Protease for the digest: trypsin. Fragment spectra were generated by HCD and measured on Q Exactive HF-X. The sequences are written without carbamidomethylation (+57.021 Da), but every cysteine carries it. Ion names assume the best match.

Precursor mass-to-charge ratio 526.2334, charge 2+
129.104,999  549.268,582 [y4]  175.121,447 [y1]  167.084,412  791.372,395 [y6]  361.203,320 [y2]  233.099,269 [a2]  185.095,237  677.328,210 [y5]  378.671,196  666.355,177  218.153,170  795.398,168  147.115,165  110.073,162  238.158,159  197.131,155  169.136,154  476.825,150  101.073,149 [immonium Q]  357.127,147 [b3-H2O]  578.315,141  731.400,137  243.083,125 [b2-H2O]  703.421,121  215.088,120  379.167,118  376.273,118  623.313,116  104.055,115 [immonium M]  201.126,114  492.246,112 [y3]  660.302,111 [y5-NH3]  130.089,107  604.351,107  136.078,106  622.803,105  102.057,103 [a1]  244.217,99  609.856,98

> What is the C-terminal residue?
R, arginine.

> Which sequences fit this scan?
EMNQGMWR
Match probability: 0.99

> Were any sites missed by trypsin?
No, none.

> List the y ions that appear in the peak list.
y1, y2, y3, y4, y5 and y6.